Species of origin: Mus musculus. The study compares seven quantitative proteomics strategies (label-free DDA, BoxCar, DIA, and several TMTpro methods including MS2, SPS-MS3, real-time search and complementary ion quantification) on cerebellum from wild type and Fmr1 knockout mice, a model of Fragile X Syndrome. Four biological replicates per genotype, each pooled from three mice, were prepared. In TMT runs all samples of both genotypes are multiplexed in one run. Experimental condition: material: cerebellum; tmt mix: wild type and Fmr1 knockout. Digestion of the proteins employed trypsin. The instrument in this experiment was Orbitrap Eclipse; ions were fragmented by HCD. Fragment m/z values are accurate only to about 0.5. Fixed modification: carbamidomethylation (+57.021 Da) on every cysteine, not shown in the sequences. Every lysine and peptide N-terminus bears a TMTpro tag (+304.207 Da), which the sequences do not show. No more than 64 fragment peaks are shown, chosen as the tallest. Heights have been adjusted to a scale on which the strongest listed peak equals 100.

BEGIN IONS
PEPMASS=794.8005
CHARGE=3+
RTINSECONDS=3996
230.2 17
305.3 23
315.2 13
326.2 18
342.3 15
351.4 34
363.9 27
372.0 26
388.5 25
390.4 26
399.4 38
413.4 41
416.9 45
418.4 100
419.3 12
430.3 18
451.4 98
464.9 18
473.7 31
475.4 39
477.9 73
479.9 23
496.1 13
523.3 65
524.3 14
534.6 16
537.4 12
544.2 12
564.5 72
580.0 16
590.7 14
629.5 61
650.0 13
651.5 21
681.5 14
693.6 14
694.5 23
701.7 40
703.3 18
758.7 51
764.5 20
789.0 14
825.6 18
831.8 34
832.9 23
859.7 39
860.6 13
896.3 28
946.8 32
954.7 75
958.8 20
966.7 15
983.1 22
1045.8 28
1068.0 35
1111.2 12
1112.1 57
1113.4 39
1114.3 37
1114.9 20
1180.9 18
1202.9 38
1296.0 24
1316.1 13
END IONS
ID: IGPGPVELIDEVTGHLK, probability 99%
Modified residues: only the fixed ones
Molecular formula: C96[13C]14H182N22[15N]4O31
Theoretical neutral mass: 2381.3815 Da
Bond coverage: 13 of 16
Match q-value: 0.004
From protein: Peptidyl-tRNA hydrolase 2, mitochondrial (Ptrh2, Q8R2Y8)
Position in protein: 163-179
Cleavage: one end was not made by the enzyme
Order taken from the database: P3-G4, P5-V6, E7-L8
Annotated peaks: y1 (451.4); y2 (564.5); y3 (701.7); y3^2 (351.4); y4 (758.7); y5 (859.7); y6 (958.8); y6^2 (479.9); y8 (1202.9); y16^2 (983.1); b1 (418.4); b2 (475.4); b4 (629.5); b6 (825.6); b8^2 (534.6); b9 (1180.9); b10 (1296.0); b16^2 (966.7); a1 (390.4); b7 or y15^2 (954.7); prec-H2O^3 (789.0); b1 isotope (419.3); y5 isotope (860.6)